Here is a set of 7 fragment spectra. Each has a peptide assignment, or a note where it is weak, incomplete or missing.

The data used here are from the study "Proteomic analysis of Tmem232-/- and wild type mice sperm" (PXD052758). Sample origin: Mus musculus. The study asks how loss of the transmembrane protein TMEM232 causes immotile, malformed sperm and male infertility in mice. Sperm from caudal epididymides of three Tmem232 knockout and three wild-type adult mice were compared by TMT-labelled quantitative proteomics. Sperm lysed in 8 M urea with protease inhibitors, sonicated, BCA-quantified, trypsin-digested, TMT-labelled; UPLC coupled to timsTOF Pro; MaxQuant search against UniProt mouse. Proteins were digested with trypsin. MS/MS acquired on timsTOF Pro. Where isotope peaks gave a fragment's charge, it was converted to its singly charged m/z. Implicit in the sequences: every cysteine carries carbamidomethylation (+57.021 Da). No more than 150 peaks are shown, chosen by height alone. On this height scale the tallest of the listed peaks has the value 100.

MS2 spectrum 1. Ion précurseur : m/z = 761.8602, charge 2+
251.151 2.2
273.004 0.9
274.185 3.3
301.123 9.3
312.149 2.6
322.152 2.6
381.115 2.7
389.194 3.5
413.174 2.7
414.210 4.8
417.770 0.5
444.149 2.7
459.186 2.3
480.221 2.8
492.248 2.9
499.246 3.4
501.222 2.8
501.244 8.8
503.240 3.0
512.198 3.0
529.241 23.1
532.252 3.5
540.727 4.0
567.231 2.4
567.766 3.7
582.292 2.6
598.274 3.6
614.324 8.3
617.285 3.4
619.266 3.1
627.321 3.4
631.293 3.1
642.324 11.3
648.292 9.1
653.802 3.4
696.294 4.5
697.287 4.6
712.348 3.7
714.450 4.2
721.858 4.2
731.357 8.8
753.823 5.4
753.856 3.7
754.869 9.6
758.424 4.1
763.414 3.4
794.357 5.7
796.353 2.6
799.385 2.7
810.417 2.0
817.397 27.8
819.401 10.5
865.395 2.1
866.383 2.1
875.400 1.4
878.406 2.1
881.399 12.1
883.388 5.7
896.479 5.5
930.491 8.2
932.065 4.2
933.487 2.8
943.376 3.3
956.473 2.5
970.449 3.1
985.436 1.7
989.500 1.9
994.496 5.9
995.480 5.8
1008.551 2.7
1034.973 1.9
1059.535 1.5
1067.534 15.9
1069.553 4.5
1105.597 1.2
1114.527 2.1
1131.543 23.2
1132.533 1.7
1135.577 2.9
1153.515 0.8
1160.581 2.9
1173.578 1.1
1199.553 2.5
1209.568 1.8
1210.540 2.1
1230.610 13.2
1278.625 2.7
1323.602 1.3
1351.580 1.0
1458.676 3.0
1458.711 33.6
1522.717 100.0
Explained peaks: y2 (322.152) | y4 (567.231) | y6 (794.357) | y7 (881.399) | y8 (994.496) | y9 (1131.543) | b4 (529.241) | b5 (642.324) | b8 (956.473) | y3-CH4SO (389.194) | y4-CH4SO (503.240) | y5-CH4SO (631.293) | y7-CH4SO (817.397) | y9-CH4SO (1067.534) | y9-NH3 (1114.527) | y10-CH4SO (1230.610) | b7-H2O (810.417) | a4 (501.244) | p (1522.717)
Putative IDs:
  LDYHISVQNMM(ox)R [favoured, 80%]
  LDYHISVQNM(ox)MR [outside chance, 20%]
These differ only in where the modification sits.

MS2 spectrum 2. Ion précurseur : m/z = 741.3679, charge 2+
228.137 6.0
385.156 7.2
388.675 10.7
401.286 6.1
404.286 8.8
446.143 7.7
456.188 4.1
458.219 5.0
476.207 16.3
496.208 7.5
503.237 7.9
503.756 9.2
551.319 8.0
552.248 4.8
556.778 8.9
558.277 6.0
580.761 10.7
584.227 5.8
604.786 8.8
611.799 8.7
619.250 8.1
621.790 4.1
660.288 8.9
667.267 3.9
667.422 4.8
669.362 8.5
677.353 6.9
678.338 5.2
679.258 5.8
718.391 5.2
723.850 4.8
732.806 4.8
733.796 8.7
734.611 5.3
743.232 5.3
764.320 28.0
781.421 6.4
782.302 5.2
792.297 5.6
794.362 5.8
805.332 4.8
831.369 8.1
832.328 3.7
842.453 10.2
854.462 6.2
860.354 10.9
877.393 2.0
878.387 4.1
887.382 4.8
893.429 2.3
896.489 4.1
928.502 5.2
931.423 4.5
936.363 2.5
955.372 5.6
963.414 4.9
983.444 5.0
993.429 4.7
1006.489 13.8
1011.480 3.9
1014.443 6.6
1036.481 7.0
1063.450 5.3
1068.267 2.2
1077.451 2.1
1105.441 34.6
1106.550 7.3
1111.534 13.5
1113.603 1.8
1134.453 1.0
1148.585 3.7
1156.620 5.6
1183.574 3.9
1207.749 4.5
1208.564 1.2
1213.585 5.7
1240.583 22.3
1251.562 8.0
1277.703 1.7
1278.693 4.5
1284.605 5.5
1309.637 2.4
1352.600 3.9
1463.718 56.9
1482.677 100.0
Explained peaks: y3 (401.286) | y6 (781.421) | y9 (1111.534) | y10 (1240.583) | y11(2+) (677.353) | b4 (458.219) | y8-H2O (1006.489) | y8-H2O(2+) (503.756) | y10-H2O(2+) (611.799) | b8-NH3 (936.363) | b9-H2O (1063.450)
Putative IDs:
  QLESENDHQIIR [probable, 90%]
Explained intensity: 14%

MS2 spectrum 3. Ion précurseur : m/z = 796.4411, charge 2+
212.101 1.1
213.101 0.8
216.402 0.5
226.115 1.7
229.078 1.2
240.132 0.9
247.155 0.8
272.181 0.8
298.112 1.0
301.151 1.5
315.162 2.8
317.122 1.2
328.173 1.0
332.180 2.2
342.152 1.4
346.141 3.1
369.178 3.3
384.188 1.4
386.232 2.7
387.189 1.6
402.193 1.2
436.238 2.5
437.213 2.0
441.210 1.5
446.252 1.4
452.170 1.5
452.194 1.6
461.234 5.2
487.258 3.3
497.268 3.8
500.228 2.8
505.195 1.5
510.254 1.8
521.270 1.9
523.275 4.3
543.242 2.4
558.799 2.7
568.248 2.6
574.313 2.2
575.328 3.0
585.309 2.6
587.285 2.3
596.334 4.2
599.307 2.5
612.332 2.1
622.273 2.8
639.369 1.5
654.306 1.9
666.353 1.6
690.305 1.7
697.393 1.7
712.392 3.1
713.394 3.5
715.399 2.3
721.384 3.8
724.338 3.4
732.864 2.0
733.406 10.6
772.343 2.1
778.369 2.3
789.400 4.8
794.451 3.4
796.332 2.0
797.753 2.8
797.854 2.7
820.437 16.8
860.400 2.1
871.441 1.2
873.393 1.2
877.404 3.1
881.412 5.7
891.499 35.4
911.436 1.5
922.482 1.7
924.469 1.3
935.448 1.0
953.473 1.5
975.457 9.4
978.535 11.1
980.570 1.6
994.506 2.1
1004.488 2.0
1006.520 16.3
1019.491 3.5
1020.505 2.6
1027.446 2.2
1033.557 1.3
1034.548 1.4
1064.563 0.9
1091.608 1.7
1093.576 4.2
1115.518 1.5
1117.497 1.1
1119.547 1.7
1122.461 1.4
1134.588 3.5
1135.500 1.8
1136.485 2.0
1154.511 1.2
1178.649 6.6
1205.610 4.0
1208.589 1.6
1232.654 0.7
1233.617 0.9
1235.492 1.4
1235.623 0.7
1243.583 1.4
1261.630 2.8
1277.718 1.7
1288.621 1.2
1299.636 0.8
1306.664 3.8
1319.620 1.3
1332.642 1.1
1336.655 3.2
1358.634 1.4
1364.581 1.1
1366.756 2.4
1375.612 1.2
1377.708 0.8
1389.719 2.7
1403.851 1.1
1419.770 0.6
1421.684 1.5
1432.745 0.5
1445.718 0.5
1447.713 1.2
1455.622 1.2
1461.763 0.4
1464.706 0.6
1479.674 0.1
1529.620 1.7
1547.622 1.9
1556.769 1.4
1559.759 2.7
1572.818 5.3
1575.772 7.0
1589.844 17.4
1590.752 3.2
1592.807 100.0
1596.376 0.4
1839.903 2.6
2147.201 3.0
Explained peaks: y4 (487.258) | y6 (697.393) | y7 (794.451) | y8 (891.499) | y8(2+) (446.252) | y9 (978.535) | y10 (1091.608) | y11 (1178.649) | y12 (1277.718) | y12(2+) (639.369) | y14 (1419.770) | b4 (315.162) | y13-NH3(2+) (666.353) | b3-H2O (226.115) | b7-H2O (596.334)
Putative IDs:
  ATAAVSLSPPPLPSQR [secure, 99%]
Explained intensity: 16%

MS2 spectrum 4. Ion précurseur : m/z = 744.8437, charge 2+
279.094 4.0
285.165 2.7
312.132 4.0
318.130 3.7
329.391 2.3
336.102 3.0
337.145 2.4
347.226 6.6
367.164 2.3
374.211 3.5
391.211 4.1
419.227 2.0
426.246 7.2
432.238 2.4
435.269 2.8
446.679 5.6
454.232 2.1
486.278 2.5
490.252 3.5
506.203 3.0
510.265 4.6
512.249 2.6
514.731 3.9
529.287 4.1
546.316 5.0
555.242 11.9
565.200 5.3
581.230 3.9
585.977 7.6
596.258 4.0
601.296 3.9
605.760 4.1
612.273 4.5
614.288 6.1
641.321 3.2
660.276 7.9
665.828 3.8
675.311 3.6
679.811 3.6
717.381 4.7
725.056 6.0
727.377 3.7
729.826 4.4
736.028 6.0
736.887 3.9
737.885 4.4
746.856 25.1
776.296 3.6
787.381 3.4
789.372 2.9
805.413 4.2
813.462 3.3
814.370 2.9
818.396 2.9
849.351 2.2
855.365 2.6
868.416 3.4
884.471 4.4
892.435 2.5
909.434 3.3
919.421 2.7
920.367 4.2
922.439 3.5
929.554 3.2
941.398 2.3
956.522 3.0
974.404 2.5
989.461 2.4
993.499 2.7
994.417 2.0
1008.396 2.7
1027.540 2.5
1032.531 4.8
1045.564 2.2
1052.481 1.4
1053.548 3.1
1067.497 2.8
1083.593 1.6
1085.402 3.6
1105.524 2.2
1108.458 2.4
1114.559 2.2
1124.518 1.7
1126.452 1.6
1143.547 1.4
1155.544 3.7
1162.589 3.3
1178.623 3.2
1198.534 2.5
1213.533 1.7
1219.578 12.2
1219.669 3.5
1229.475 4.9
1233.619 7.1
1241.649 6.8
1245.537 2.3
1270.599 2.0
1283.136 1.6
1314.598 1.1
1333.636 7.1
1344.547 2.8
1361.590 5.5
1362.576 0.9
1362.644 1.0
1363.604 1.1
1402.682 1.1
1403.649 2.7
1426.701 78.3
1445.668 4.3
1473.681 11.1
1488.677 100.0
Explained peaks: y4 (419.227) | y8 (805.413) | y9 (892.435) | y10 (993.499) | y12 (1219.578) | b4 (367.164) | y8-H2O (787.381) | y11-NH3 (1105.524) | y12-H2O(2+) (601.296)
Putative IDs:
  (pyro)-QASPETSASLDGSQK [probable, 90%]
Explained intensity: 6%

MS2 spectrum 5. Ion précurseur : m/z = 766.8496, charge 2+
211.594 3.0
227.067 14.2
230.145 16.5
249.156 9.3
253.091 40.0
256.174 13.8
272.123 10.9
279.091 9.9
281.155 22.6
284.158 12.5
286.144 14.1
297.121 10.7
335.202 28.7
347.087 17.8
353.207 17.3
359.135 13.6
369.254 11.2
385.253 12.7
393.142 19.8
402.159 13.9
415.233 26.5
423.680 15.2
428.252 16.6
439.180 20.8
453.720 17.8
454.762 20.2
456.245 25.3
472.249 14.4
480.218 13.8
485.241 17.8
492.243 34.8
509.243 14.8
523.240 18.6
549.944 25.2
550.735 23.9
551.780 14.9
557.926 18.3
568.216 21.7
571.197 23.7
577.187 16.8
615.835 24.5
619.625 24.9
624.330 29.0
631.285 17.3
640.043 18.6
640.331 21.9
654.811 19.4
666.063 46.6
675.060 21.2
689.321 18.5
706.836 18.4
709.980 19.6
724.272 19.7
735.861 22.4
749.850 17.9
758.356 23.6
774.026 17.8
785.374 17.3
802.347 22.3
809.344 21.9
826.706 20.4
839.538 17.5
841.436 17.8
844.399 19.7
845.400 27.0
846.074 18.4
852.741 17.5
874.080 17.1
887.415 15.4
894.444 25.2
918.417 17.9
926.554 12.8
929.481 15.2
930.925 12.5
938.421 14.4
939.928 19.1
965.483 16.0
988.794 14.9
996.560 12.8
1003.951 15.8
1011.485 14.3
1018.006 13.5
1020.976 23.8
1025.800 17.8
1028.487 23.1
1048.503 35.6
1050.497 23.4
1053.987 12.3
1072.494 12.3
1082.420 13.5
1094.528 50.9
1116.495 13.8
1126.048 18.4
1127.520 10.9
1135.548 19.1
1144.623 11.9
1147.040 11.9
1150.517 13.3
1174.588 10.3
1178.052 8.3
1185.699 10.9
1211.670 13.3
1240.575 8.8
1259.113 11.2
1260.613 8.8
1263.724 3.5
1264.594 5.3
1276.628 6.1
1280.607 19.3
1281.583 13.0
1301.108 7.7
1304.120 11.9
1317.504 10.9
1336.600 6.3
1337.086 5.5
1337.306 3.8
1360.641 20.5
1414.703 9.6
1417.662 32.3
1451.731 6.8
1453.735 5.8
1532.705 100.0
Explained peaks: y6 (894.444) | y7 (965.483) | y8 (1094.528) | y9 (1280.607) | y10 (1417.662) | b2 (253.091) | b3 (439.180) | b4 (568.216) | b7 (938.421)
Putative IDs:
  DHWEAWLQEYR [probable, 90%]
Explained intensity: 11%

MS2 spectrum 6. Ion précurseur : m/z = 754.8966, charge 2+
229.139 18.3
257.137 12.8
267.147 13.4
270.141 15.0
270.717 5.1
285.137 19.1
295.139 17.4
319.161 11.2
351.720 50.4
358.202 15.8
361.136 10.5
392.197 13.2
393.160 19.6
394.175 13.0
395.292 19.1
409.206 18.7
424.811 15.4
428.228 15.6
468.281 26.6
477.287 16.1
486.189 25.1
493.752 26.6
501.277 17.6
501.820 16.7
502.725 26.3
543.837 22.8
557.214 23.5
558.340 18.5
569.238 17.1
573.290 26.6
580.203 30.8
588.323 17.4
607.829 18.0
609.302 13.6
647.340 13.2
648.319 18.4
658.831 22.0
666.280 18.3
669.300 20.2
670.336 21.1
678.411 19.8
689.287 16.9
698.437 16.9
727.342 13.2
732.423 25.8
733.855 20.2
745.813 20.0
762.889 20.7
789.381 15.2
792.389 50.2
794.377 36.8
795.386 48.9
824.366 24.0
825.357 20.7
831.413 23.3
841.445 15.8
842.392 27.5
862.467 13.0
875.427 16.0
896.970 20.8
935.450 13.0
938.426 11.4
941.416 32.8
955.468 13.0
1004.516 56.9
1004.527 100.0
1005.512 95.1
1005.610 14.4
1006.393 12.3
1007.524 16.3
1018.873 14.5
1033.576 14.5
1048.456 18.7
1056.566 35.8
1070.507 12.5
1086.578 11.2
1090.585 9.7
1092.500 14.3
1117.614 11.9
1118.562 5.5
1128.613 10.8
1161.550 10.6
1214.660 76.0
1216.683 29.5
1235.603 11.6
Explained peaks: y6 (794.377) | y8 (1004.516) | y9 (1117.614) | y10 (1214.660) | y10(2+) (607.829) | b2 (295.139) | b3 (392.197) | b7 (862.467) | y8-H2O(2+) (493.752) | b9-H2O (1128.613) | a2 (267.147)
Putative IDs:
  FFPIPIFHFSEK [probable, 90%]
Explained intensity: 16%

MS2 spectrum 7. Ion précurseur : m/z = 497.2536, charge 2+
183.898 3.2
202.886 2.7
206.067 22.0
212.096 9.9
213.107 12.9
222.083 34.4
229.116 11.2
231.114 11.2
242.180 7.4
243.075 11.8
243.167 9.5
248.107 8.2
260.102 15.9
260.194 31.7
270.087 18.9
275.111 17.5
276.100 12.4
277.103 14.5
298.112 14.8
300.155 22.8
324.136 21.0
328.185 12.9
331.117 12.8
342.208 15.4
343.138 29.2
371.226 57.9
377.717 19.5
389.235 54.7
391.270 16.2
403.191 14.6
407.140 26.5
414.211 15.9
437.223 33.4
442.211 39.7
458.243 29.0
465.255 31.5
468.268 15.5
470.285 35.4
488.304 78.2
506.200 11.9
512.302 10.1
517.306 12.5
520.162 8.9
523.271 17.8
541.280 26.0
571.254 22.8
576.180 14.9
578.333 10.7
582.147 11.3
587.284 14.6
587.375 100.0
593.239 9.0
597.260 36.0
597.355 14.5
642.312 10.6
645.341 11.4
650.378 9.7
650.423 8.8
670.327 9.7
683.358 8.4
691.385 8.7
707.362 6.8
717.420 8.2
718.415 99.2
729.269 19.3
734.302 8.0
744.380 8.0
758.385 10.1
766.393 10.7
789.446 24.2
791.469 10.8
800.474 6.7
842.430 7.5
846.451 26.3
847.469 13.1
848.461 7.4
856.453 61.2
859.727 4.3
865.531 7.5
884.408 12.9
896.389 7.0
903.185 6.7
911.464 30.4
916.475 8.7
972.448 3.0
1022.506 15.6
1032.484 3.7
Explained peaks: y2 (260.194) | y3 (389.235) | y4 (488.304) | y5 (587.375) | y6 (718.415) | y7 (789.446) | b3 (276.100) | b4 (407.140) | b5 (506.200) | b7 (734.302) | y2-NH3 (243.167) | y3-H2O (371.226) | y4-H2O (470.285) | b5-CH4SO (442.211) | b6-CH4SO (541.280) | a3 (248.107) | p-CH4SO(2+) (465.255) | internal-VVE (328.185)
Putative IDs:
  M(ox)GAMVVELK [secure, 99%]
Explained intensity: 40%